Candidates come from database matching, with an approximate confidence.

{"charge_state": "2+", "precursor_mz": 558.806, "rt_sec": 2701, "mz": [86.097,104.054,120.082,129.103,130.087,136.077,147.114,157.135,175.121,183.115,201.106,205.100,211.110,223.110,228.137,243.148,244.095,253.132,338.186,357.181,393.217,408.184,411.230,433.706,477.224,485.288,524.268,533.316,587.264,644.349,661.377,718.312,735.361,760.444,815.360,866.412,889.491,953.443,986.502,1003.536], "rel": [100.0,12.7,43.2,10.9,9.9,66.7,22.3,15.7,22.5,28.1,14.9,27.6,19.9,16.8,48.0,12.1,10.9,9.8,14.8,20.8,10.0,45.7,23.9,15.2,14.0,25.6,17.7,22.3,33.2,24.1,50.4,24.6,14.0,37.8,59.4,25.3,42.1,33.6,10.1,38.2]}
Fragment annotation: {"86.097": "immonium L/I", "129.103": "y1-H2O", "130.087": "y1-NH3", "147.114": "y1", "211.110": "b2-NH3", "228.137": "b2", "244.095": "internal NE", "357.181": "b3", "533.316": "y4", "644.349": "y5-NH3", "661.377": "y5", "760.444": "y6", "889.491": "y7", "986.502": "y8-NH3", "1003.536": "y8"}
Potential peptides:
- LNEVQSWIK, 99%
Modified residues: none; Monoisotopic mass: 1115.5975 Da; Matched intensity: 43%; Bond coverage: 6 of 8; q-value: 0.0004; Order not shown by the fragments: S6-I8

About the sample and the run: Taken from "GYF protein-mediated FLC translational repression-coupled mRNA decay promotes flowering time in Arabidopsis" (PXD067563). Organism(s): Arabidopsis thaliana. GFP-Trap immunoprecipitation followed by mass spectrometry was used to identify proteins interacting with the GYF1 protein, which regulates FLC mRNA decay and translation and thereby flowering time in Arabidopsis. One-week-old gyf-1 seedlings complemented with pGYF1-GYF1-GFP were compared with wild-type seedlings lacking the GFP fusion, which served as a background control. The proteins underwent trypsin digestion. Measured on Orbitrap Eclipse (HCD).